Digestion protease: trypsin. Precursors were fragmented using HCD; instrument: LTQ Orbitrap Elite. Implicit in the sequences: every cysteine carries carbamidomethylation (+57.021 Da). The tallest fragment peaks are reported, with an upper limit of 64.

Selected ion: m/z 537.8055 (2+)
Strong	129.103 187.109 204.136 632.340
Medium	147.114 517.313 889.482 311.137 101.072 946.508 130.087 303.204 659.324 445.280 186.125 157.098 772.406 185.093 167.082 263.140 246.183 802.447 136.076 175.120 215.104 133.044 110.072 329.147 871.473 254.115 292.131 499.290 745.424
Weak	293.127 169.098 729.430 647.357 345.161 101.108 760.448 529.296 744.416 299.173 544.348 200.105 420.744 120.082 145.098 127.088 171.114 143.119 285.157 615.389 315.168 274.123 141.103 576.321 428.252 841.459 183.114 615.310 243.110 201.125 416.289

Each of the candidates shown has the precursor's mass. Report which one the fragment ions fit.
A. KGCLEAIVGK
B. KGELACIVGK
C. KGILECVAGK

Option: B; peptide: KGELACIVGK. b and y ions matched to peaks: 10 for A, 16 for B and 6 for C.

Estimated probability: 0.99
Assignments: 147.114 is y1, 204.136 is y2, 303.204 is y3, 416.289 is y4, 576.321 is y5, 647.357 is y6, 760.448 is y7, 889.482 is y8, 946.508 is y9, 186.125 is b2, 315.168 is b3, 428.252 is b4, 499.290 is b5, 659.324 is b6, 772.406 is b7, 871.473 is b8, 129.103 is y1-H2O, 130.087 is y1-NH3, 187.109 is y2-NH3, 169.098 is b2-NH3, 101.108 is a1, 744.416 is a7, 529.296 is precursor-NH3++, 157.098 is int VG, 274.123 is int CI, 345.161 is int LAC, 133.044 is immonium C(cam)
Likely co-fragmented peptide: DVQNAVAQVK (2+), giving 215.104 is b2, 246.183 is y2, 445.280 is y4, 544.348 is y5, 615.389 is y6, 729.430 is y7